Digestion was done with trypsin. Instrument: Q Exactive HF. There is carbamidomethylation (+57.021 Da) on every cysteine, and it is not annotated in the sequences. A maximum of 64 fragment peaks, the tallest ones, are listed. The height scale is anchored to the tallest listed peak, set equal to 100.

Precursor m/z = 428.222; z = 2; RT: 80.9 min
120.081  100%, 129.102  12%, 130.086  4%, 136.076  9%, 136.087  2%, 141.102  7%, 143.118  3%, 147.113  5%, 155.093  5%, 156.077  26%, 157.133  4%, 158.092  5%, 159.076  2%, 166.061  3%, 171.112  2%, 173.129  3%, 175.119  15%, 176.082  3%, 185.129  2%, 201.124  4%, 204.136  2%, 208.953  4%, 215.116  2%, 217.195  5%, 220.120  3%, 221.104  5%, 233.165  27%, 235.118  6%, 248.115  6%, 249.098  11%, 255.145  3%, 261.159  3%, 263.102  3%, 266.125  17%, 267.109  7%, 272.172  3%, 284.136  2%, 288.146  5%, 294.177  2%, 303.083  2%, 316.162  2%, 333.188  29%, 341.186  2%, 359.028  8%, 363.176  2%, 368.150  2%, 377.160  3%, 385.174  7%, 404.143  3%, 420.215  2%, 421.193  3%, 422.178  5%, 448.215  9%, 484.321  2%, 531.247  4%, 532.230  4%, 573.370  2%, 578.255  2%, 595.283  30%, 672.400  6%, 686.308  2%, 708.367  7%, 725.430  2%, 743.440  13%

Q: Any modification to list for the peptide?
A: No, none.

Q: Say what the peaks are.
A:
175.119,y1 +R
333.188,y3 +GT
448.215,y4 +D
595.283,y5 +F
708.367,y6 +L
261.159,b2 +FL
158.092,y1-NH3
316.162,y3-NH3
578.255,y5-NH3
233.165,a2
159.076,int. GT
263.102,int. FD
120.081,imm(F)

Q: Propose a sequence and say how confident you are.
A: FLFDGTR (probable, 95%)

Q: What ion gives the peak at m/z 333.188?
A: m/z 333.188: y3, the last 3 residues (GTR), charge 1+.

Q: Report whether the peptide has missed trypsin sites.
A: The peptide contains none.

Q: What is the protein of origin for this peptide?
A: Uncharacterized protein (KXV57_008676, A0A229WK88), residues 60 to 66.